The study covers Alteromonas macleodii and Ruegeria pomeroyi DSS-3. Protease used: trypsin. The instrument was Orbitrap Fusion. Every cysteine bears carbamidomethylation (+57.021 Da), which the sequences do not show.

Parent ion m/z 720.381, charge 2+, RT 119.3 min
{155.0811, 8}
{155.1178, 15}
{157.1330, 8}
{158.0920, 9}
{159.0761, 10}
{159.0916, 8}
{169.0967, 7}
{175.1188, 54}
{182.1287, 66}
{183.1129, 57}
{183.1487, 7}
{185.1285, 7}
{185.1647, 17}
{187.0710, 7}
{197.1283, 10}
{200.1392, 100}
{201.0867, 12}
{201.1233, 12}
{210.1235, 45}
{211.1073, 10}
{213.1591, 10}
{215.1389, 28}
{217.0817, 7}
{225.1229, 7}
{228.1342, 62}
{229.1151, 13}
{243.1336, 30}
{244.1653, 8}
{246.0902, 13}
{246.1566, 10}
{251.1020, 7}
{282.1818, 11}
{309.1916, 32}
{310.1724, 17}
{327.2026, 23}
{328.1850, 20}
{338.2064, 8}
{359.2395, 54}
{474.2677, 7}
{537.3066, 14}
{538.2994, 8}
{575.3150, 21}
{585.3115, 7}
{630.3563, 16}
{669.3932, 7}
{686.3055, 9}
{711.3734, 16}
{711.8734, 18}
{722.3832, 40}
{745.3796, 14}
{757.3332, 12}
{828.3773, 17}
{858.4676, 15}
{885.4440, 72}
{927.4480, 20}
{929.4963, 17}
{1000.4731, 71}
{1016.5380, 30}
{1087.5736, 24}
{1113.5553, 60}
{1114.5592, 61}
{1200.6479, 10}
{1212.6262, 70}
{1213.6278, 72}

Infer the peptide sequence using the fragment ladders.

Since the precursor at m/z 720.381 has charge 2+, its neutral mass is 1438.747 Da.

y series from the C-terminal end, starting value H2O + H+ (19.018):
y1 175.1188: +156.1010 = R
y2 246.1566: +71.0378 = A
y3 359.2395: +113.0829 = L/I
y4 474.2677: +115.0282 = D
y5 575.3150: +101.0473 = T
y6 722.3832: +147.0682 = F
y7 885.4440: +163.0608 = Y
y8 1000.4731: +115.0291 = D
y9 1113.5553: +113.0822 = L/I
y10 1212.6262: +99.0709 = V
Remaining mass between the last y ion and MH+: 227.13 = a gap that may be A + R, or L/I + N, or Q + V (this step gives no order)

The b series is read from the N-terminus and starts from a proton (1.007):
b2 228.1342: +227.1269 = a gap that may be A + R, or L/I + N, or Q + V (this step gives no order)
b3 327.2026: +99.0684 = V

Putting the steps together: {227.1269}VLDYFTDLAR. This is not a full sequence. L stands for leucine or isoleucine, which have the same mass.

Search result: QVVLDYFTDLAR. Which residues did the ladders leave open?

The gap of 227.1269 is QV, calculated 227.127.
Total: 1438.746 Da calculated, 1438.747 Da from the precursor.

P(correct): 99%
Assignments:
175.1188,y_1
246.1566,y_2
359.2395,y_3
474.2677,y_4
575.3150,y_5
722.3832,y_6
885.4440,y_7
1000.4731,y_8
1113.5553,y_9
1212.6262,y_10
228.1342,b_2
327.2026,b_3
158.0920,y_1-NH3
210.1235,b_2-H2O
211.1073,b_2-NH3
309.1916,b_3-H2O
310.1724,b_3-NH3
537.3066,b_5-H2O
200.1392,a_2
711.3734,prec-H2O^2
711.8734,prec-NH3^2
157.1330,int LA-CO
185.1285,int LA
185.1647,int VL-CO
213.1591,int VL
217.0817,int TD
328.1850,int VLD
1114.5592,y_9+i
1213.6278,y_10+i